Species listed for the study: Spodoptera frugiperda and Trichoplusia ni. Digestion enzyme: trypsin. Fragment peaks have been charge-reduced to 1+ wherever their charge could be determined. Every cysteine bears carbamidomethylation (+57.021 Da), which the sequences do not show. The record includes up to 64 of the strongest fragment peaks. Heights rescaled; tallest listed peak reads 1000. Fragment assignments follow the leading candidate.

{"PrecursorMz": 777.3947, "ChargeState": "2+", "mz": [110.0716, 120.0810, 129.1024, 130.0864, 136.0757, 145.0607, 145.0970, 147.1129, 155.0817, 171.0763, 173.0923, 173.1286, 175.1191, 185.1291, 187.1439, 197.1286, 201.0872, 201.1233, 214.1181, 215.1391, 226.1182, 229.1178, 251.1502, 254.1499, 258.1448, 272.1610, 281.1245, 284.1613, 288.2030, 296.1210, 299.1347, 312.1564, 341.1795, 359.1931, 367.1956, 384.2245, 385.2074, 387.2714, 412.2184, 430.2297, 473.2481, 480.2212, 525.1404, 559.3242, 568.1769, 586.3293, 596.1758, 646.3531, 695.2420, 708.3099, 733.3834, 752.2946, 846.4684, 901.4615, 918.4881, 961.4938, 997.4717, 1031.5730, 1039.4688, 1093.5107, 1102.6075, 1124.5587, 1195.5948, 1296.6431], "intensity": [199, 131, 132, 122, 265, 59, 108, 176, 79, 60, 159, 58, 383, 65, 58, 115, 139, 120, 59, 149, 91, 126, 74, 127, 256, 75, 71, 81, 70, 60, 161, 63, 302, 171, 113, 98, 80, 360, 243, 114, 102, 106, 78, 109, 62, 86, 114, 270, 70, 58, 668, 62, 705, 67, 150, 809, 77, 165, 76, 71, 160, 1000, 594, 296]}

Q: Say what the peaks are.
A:
136.0757,Y immonium
145.0607,b2
145.0970,TA-CO internal
155.0817,TA-H2O internal
173.0923,TA internal
173.1286,LS-CO internal
175.1191,y1
187.1439,LT-CO internal
197.1286,LT-H2O internal
201.1233,LS internal
215.1391,LT internal
229.1178,DL internal
254.1499,GLT-H2O internal
258.1448,b3
272.1610,GLT internal
288.2030,y2
341.1795,b4-H2O
359.1931,b4
367.1956,y7^2
385.2074,GDVI internal
387.2714,y3
412.2184,b5-H2O
430.2297,b5
559.3242,y5
646.3531,y6
733.3834,y7
846.4684,y8
961.4938,y9
1124.5587,y10
1195.5948,y11
1296.6431,y12

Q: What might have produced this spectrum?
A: SGLTAYDLSSGDVIR (firm, 99%)

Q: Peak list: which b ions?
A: b2, b3, b4 and b5.